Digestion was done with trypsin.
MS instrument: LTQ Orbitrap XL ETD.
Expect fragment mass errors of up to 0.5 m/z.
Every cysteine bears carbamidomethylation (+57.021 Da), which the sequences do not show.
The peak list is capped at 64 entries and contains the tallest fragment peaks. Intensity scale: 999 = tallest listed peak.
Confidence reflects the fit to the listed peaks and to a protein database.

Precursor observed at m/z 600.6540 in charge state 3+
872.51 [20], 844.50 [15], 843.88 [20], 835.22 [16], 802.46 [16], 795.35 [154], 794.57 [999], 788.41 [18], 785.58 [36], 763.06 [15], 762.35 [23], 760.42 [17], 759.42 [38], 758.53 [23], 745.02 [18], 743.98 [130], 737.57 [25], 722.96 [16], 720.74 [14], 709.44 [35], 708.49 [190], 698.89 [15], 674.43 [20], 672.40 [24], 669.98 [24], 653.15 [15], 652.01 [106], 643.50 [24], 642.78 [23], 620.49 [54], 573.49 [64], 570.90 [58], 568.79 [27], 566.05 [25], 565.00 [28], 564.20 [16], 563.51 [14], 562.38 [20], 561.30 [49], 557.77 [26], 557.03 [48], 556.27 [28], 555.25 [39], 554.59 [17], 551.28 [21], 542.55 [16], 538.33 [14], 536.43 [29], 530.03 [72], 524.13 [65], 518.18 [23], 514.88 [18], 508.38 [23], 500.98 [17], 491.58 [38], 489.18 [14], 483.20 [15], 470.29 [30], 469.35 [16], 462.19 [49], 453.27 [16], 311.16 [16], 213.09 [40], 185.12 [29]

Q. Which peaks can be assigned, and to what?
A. 462.19 [y3 +TWR]; 561.30 [y4 +V]; 674.43 [y5 +L]; 652.01 [y10(2+)]; 708.49 [y11(2+) +L]; 743.98 [y12(2+) +A]; 794.57 [y13(2+) +T]; 843.88 [y14(2+) +V]; 213.09 [b2 +LV]; 620.49 [b11(2+)]; 669.98 [b12(2+) +V]; 185.12 [a2]; 562.38 [y4 isotope]

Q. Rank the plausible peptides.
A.
- LVTALESM[Oxidation]HQLVTWR (99%)

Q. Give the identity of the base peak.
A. m/z 794.57 = y13(2+); the last 13 residues (TALESMHQLVTWR), charge 2+.

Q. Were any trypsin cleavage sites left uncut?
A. Count: 0.